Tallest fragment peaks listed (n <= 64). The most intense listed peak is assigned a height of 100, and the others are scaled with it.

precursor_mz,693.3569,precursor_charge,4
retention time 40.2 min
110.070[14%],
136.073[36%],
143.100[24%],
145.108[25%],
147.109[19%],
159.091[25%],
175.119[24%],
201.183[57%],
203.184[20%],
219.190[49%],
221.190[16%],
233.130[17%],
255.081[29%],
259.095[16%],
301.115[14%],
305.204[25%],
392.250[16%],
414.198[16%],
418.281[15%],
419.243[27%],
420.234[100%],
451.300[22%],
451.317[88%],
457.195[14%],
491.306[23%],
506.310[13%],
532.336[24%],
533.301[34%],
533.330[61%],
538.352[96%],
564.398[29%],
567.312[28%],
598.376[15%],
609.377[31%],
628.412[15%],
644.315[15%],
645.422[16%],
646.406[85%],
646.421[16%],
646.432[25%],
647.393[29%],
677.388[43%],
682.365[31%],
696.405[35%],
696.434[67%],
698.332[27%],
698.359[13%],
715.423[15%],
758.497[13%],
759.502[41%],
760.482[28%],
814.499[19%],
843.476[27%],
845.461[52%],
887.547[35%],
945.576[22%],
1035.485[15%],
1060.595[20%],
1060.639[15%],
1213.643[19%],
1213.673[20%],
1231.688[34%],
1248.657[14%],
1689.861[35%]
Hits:
#1 (+304.21)-SVWMASDPSTRPELTQLFSGTR, probability 0.90
Modified residues: an iTRAQ 8-plex tag on the N-terminus
Chemical formula: C114[13C]7H192N33[15N]O38S
Theoretical neutral mass: 2769.4063 Da
Precursor error: -2.8 ppm
Share of listed intensity explained: 14%
Bonds covered: 6 of 21
Observed mass: 2769.398 Da
Peaks accounted for: y_1 = 175.119; y_11 = 1248.657; y_15 = 1689.861; y_15++ = 845.461; b_1 = 392.250; b_2 = 491.306; b_3 = 677.388; y_10-H2O++ = 567.312; immonium W = 159.091

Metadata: organism=Arachis hypogaea. Recorded for this sample: run type: fraction series; material: shell; extract: high-pH reversed-phase peptide fraction; itraq channels: mixed treatment conditions. Digested with trypsin. These spectra were measured on TripleTOF 5600.